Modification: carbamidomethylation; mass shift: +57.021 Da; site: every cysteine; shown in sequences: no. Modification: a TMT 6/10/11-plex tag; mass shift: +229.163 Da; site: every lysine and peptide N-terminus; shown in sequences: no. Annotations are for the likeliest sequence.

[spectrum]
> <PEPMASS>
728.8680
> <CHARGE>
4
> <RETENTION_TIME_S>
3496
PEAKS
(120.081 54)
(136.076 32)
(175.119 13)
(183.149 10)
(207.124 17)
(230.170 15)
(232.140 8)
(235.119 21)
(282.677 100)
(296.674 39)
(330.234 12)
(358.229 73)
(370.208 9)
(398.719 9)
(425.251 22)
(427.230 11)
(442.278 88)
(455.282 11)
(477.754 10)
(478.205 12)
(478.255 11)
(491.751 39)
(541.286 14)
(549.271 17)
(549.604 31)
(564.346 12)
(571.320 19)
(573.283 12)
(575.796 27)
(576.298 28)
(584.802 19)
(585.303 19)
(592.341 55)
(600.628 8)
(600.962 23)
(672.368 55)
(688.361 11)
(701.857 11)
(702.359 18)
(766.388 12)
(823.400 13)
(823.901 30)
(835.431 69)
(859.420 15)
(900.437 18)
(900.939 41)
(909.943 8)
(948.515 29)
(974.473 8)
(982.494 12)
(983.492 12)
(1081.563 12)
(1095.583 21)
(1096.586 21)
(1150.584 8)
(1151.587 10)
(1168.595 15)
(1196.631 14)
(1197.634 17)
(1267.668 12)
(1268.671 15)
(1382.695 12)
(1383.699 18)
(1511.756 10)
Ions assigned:
120.08	Imm-F
136.08	Imm-Y
175.12	y1
207.12	PH-CO internal
230.17	intact tag
232.14	y2
235.12	PH internal
296.67	b3^2
330.23	a1
358.23	b1
370.21	b4^2
398.72	b5^2
425.25	y4-NH3
427.23	b6^2
442.28	y4
455.28	b2
478.21	PHQD internal
491.75	b7^2
541.29	b8^2
549.27	b13^3
549.60	b13^3 13C
564.35	a3
571.32	y5
575.80	b9-H2O^2
576.30	b9-H2O^2 13C
584.80	b9^2
585.30	b9^2 13C
592.34	b3
672.37	y6
701.86	b11^2
702.36	b11^2 13C
823.40	b13^2
835.43	y7
900.44	b15-H2O^2
948.52	y8
982.49	b7
983.49	b7 13C
1081.56	b8
1095.58	y9
1096.59	y9 13C
1150.58	b9-H2O
1151.59	b9-H2O 13C
1168.60	b9
1196.63	y10
1197.63	y10 13C
1267.67	y11
1268.67	y11 13C
1382.70	y12
1383.70	y12 13C
Likeliest peptide: QPHFGGEVSPHQDATFLYTEPLGR
Estimated confidence: very strong
Modifications: only the fixed ones | Mass error: -0.9 ppm | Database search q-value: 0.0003 | From protein: Phytanoyl-CoA dioxygenase domain-containing protein 1 (Phyhd1, Q9DB26) | Protein positions: 146-169

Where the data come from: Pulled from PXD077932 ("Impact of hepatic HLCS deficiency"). Species: Mus musculus. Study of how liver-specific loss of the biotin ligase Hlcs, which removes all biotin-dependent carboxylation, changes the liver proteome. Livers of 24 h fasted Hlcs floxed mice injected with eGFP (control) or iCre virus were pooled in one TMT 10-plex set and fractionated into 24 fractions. Sample conditions: run type: fraction series; material: liver; genotype: Hlcs floxed; time: 24 h fasted; tmt mix: eGFP-injected control and iCre-injected Hlcs liver knockout; fraction: 14. Enzyme: trypsin. Note that the data were acquired on Orbitrap Fusion Lumos with HCD fragmentation.